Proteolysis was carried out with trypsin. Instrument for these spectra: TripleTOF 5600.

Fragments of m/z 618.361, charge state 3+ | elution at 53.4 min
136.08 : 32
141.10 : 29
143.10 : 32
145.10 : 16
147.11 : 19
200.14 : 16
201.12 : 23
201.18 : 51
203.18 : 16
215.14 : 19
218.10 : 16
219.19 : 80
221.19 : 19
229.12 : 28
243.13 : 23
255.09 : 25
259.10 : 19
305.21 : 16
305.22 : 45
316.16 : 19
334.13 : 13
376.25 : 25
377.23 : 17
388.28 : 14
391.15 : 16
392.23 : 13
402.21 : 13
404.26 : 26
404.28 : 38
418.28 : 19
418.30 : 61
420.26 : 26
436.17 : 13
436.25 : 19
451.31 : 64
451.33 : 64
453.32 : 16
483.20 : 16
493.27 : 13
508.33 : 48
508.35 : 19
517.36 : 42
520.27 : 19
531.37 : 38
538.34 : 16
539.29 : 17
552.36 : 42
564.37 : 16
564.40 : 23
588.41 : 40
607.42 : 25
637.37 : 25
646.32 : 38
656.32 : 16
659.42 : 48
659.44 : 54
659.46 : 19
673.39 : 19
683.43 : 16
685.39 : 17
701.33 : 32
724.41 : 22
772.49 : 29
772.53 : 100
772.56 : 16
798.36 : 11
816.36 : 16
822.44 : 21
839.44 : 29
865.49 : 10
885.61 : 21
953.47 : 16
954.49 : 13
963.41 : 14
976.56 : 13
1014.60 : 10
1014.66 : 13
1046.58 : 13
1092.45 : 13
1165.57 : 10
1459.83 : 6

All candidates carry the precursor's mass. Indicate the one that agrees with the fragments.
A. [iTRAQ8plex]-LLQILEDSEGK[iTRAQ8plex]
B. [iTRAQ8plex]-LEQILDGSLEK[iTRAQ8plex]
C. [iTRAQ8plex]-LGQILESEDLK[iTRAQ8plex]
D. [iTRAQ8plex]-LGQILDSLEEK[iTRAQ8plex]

A fits best. b and y ions matched: 9 for A, 1 for B, 2 for C and 1 for D.

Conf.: 99%
Assignments:
| m/z | ion |
|---|---|
| 772.53 | b4 |
| 418.30 | b1 |
| 659.44 | b3 |
| 531.37 | b2 |
| 839.44 | y5 |
| 637.37 | y3 |
| 724.41 | y4 |
| 885.61 | b5 |
| 1014.66 | b6 |